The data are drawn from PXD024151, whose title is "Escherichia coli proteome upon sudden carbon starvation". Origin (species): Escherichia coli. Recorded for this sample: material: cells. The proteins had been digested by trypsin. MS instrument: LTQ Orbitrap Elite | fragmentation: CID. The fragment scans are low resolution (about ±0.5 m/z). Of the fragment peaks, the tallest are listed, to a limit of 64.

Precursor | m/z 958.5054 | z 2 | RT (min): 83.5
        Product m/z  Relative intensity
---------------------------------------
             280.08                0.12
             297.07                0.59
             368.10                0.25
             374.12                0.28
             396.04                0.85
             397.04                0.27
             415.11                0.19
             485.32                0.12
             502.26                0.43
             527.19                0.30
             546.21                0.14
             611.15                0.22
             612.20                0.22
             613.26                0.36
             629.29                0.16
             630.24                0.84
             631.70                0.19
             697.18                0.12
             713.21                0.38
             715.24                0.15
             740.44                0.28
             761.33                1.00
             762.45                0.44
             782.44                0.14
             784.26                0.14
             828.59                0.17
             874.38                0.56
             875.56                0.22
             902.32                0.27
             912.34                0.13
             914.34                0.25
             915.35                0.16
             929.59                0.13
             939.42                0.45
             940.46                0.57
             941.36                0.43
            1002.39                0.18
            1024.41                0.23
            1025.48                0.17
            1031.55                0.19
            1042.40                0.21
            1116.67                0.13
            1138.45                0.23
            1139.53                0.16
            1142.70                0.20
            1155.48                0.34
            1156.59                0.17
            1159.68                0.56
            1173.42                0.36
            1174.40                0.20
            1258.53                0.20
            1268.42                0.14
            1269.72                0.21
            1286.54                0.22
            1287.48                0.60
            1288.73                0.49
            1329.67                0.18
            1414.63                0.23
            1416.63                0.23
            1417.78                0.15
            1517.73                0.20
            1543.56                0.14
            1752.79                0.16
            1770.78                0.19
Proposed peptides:
#1 LITATENGNQLMQQNIK (99%)
Chemical formula: C80H138N24O28S; Mass error: +6.7 ppm; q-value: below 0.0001; Measured neutral mass: 1914.996 Da; Order not shown by the fragments: I2-A4, G8-N9, N15-K17
Matched peaks: 761.33 = y6, 630.24 = y5, 1287.48 = y11, 874.38 = y7, 762.45 = y6 isotope, 502.26 = y4, 1173.42 = y10, 613.26 = y5-17, 1155.48 = b11, 374.12 = y3, 902.32 = y16^2, 914.34 = b9, 1416.63 = y12, 1024.41 = b10-18, 1414.63 = b13, 1138.45 = b11-17, 611.15 = b6-18, 875.56 = y7 isotope, 1286.54 = b12, 1042.40 = b10, 1517.73 = y13, 1174.40 = y10 isotope, 1258.53 = a12, 1002.39 = y8, 1156.59 = b11 isotope, 1025.48 = b10-18 isotope, 629.29 = b6, 915.35 = b9 isotope, 1139.53 = b11-17 isotope, 1752.79 = b16-17, 715.24 = a7, 1417.78 = y12 isotope